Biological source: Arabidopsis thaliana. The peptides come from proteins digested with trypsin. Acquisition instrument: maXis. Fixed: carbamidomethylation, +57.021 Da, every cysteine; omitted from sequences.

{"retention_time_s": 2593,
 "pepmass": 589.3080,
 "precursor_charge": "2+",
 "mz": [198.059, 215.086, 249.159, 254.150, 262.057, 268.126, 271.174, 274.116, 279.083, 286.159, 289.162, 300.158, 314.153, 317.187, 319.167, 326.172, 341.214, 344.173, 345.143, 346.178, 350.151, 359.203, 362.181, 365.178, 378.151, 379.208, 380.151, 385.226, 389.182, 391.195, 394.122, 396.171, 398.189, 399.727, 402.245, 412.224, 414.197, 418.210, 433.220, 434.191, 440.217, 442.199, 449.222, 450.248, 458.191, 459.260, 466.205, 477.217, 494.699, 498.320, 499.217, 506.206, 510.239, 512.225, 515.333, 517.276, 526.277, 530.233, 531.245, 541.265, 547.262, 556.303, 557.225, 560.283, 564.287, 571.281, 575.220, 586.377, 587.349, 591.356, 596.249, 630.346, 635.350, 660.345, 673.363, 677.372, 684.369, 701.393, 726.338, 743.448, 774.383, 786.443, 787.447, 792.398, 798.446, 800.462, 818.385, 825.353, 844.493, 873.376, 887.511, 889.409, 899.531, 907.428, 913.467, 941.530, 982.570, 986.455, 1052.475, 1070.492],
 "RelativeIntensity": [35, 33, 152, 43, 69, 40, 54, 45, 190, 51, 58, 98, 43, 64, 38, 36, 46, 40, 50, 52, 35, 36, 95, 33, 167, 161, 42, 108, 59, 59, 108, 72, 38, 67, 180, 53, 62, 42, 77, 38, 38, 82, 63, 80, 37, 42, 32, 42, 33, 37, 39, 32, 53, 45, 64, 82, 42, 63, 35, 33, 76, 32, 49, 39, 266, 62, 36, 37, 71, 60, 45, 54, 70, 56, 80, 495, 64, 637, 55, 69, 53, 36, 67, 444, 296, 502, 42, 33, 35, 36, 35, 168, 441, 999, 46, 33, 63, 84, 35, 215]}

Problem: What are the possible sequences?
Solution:
  MM[Oxidation]VVLGELGGR (probable, 85%)
  M[Oxidation]MVVLGELGGR (outside chance, 15%)
The site of the modification is ambiguous.

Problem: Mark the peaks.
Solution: b2-CH4SO = 215.086, b2 = 279.083, y3 = 289.162, LGE internal = 300.158, b3-CH4SO = 314.153, M[Oxidation]VV internal = 346.178, b3 = 378.151, y4 = 402.245, a4 = 449.222, M[Oxidation]VVL internal = 459.260, b4 = 477.217, y6-NH3 = 571.281, y7-NH3 = 684.369, y7 = 701.393, y8 = 800.462, y9 = 899.531, y10-CH4SO = 982.570

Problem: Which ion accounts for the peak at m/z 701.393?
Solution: The peak at m/z 701.393 comes from y7, that is, the last 7 residues (LGELGGR), charge 1+.

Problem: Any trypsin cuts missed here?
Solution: None present.

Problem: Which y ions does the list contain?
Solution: y3, y4, y7, y8 and y9.